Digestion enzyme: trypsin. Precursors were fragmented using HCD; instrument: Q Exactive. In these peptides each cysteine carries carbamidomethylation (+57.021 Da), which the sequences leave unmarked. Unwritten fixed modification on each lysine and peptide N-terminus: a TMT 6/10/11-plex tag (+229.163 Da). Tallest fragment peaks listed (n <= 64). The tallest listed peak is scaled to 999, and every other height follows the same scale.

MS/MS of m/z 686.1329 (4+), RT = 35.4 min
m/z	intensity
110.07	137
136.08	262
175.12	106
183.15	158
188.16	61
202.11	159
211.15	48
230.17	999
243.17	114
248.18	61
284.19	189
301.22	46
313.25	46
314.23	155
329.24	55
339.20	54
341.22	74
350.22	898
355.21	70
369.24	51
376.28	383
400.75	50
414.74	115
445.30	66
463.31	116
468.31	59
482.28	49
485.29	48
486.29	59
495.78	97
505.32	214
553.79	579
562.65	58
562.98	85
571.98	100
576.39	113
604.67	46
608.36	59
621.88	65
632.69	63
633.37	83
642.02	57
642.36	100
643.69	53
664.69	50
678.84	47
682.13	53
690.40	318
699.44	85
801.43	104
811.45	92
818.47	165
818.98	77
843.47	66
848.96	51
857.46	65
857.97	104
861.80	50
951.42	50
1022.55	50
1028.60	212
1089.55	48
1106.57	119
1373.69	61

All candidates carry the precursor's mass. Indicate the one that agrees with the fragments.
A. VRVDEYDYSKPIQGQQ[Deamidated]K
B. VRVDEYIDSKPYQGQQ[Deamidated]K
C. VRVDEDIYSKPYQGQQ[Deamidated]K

Answer: A

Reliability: 98%
Labelled peaks: 136.08 is immonium Y; 183.15 is internal-PI-28; 211.15 is internal-PI; 230.17 is cleaved tag; 243.17 is b2^2+; 329.24 is b1; 339.20 is internal-PIQ; 341.22 is b4-18^2+; 350.22 is b4^2+; 376.28 is y1; 414.74 is b5^2+; 445.30 is internal-SK; 468.31 is b2-17; 505.32 is y2; 553.79 is b7^2+; 571.98 is b10^3+; 608.36 is internal-YSK; 633.37 is y3; 642.02 is b12^3+; 642.36 is b12^3+ M+1; 678.84 is b9^2+; 690.40 is y4; 699.44 is b4; 801.43 is y5-17; 811.45 is b5-17; 848.96 is b10-17^2+; 857.46 is b10^2+; 857.97 is b10^2+ M+1; 1028.60 is y7; 1089.55 is b7-17; 1106.57 is b7